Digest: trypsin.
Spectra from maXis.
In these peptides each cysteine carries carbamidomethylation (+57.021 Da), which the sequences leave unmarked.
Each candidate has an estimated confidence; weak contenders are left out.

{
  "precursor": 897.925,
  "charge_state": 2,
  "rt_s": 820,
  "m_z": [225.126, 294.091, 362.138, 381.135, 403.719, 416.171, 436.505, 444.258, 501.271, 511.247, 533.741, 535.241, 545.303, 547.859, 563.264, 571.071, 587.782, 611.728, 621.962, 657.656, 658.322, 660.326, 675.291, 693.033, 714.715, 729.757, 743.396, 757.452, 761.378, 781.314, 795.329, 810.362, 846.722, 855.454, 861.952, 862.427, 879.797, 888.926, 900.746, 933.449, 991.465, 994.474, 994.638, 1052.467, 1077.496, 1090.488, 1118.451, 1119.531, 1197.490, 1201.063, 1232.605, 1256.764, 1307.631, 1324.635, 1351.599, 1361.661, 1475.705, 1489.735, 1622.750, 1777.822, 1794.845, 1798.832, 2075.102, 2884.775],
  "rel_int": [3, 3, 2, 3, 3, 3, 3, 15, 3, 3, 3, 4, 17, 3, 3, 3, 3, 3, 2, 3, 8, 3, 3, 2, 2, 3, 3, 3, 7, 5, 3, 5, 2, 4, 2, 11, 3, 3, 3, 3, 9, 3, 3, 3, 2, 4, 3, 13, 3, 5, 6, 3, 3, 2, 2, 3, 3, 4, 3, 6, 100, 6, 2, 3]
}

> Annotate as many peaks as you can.
y4 at 444.26, y5 +T at 545.30, y6 +D at 660.33, y7 +T at 761.38, y8 +T at 862.43, y9 +E at 991.47, y10 +Q at 1119.53, y11 +L at 1232.61, y13 +DQ at 1475.71, y14 +F at 1622.75, b8 at 933.45, b12 at 1351.60, b6-H2O at 658.32, parent-H2O²⁺ at 888.93, parent at 1794.85

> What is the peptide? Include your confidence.
1. TAFDQLQETTDTPATR (near certain)

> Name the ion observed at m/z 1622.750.
m/z: 1622.750 | Ion: y14 | Description: the last 14 residues (FDQLQETTDTPATR), charge 1+

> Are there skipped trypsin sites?
None were missed.